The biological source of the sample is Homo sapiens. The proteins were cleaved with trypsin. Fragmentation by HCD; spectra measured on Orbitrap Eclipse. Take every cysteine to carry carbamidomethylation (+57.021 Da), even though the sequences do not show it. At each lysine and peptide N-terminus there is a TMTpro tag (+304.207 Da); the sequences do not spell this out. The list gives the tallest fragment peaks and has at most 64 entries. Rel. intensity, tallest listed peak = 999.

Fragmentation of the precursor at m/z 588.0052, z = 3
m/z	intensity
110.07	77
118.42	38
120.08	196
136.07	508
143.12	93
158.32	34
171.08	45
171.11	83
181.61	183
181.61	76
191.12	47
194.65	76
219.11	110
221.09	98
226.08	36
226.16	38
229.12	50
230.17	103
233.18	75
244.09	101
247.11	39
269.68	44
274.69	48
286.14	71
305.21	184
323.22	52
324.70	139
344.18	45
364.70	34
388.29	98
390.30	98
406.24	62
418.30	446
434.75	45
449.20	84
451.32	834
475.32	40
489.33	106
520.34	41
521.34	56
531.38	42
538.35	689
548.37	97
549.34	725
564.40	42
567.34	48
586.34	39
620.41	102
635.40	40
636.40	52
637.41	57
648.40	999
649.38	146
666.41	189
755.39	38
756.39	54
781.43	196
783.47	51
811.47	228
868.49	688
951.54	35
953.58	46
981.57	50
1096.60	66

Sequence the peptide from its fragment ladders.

Since the precursor at m/z 588.0052 has charge 3+, its neutral mass is 1760.994 Da.

y series (read from the C-terminus; start 19.018, water plus a proton):
y1 451.32: +432.30 = K(+304.21)
y2 538.35: +87.03 = S
y3 666.41: +128.06 = Q
y4 781.43: +115.02 = D
y6 951.54: +170.11 = a mass that would fit A + V, or G + L/I
Remaining mass between the last y ion and MH+: 810.46 = an open gap

b ladder, starting at 1.007 for a proton, read from the N-terminus:
b1 418.30: +417.29 = L/I with the terminal +304.21
b2 549.34: +131.04 = M
b3 648.40: +99.06 = V
b4 811.47: +163.07 = Y
b5 868.49: +57.02 = G
b6 981.57: +113.08 = L/I
b7 1096.60: +115.03 = D
Taking water and the last b ion from MH+ leaves 647.39 = an open gap

LMVYGLDQSK matches; calculated mass 1760.999 Da. The steps do not tell L from I, so the letters chosen there are not shown by the ladders.

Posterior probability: 99%
What each peak is: 136.07 [Imm-Y]; 143.12 [internal GL-CO]; 171.11 [internal GL]; 221.09 [internal YG]; 226.16 [y1(2+)]; 229.12 [internal LD]; 244.09 [internal DQ]; 269.68 [y2(2+)]; 286.14 [internal GLD]; 305.21 [whole tag]; 324.70 [y3-H2O(2+)]; 390.30 [a1]; 418.30 [b1]; 449.20 [internal YGLD]; 451.32 [y1]; 520.34 [y2-H2O]; 521.34 [a2]; 538.35 [y2]; 549.34 [b2]; 620.41 [a3]; 648.40 [b3]; 649.38 [y3-NH3]; 666.41 [y3]; 781.43 [y4]; 783.47 [a4]; 811.47 [b4]; 868.49 [b5]; 951.54 [y6]; 953.58 [a6]; 981.57 [b6]; 1096.60 [b7]